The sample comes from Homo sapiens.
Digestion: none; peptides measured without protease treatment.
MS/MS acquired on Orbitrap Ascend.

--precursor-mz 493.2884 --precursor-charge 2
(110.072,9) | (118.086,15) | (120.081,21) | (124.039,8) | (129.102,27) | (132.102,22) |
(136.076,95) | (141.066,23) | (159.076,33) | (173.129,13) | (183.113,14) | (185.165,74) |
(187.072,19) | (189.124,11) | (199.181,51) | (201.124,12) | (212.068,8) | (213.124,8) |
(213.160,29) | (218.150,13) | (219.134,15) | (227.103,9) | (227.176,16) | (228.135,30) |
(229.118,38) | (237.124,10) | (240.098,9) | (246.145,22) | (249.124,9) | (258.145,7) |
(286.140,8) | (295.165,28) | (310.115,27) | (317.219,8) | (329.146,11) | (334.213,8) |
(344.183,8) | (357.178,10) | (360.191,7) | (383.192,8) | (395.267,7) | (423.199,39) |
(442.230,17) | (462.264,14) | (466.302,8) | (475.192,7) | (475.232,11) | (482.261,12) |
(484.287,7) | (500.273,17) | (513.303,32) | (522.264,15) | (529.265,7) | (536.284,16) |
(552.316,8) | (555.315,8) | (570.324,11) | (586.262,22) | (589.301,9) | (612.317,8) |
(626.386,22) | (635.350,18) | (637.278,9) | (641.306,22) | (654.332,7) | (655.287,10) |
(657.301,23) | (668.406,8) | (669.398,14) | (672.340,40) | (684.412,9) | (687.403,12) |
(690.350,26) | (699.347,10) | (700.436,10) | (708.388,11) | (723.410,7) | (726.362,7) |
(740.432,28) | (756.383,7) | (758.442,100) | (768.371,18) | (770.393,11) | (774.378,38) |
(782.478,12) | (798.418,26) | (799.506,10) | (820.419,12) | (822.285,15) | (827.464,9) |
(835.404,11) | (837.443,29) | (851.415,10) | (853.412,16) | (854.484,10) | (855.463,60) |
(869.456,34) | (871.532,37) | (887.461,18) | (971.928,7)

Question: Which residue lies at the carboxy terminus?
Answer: L/I (leucine or isoleucine).

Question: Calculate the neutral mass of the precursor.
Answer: Neutral mass = 2 × (m/z − 1.00728) = 984.562 Da.

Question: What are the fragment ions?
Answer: 132.102 -> y1, 159.076 -> a2, 187.072 -> b2, 228.135 -> y2-H2O, 229.118 -> y2-NH3, 246.145 -> y2, 258.145 -> a3, 286.140 -> b3, 360.191 -> y3, 484.287 -> prec-H2O^2+, 513.303 -> b5, 555.315 -> y5-NH3, 626.386 -> b6, 700.436 -> y6, 723.410 -> b7-NH3, 740.432 -> b7, 782.478 -> y7-NH3, 799.506 -> y7, 837.443 -> b8-NH3

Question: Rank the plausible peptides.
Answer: GEVKVLNNI
Confidence in the match: firm, 99%
Runners-up: none close

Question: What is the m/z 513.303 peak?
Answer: It is b5 at m/z 513.303: the first 5 residues (GEVKV), charge 1+.

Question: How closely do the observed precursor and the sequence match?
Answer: The deviation from the calculated m/z of 493.2875 is +1.9 ppm.

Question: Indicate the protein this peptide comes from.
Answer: Macrophage scavenger receptor types I and II (MSR1, P21757), residues 242 to 250.